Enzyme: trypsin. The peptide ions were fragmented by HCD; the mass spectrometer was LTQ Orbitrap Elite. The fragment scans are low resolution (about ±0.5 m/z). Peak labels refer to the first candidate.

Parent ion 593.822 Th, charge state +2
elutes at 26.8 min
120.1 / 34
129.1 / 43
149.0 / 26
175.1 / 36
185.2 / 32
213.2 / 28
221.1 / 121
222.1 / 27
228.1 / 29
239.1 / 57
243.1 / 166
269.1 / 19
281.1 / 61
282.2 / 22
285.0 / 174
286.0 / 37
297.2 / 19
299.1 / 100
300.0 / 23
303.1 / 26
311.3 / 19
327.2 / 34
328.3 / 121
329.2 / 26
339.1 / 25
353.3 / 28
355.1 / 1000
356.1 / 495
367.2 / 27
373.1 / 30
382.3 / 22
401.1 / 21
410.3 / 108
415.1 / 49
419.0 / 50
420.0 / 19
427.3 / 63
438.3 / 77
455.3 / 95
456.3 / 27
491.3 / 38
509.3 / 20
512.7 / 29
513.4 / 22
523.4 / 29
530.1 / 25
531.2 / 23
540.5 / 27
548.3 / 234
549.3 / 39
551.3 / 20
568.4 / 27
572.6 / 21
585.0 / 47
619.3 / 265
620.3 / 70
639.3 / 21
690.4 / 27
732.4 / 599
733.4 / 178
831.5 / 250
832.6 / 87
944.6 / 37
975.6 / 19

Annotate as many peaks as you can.
y1 +R at 175.1 | y3 +GA at 303.1 | y5 +GM at 491.3 | y6 +G at 548.3 | y7 +A at 619.3 | y8 +I at 732.4 | y9 +V at 831.5 | y10 +L at 944.6 | b2 +GA at 129.1 | b3 +N at 243.1 | b5 +LV at 455.3 | b6 +I at 568.4 | b7 +A at 639.3 | y2-H2O at 228.1 | b4-NH3 at 339.1 | b5-NH3 at 438.3 | b6-NH3 at 551.3 | a4 at 328.3 | a5 at 427.3 | b5 isotope at 456.3 | y6 isotope at 549.3 | y7 isotope at 620.3 | y8 isotope at 733.4 | y9 isotope at 832.6

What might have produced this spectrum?
GANLVIAGGMGAR - very strong, 99%

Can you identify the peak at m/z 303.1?
m/z 303.1 is assigned as y3, that is, the last 3 residues (GAR), charge 1+.

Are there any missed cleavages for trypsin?
Missed cleavages: none.

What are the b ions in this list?
b2, b3, b5, b6 and b7.

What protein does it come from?
Iron-sulfur cluster carrier protein (DVU_2109, Q72A88, Nitratidesulfovibrio vulgaris), residues 433 to 445.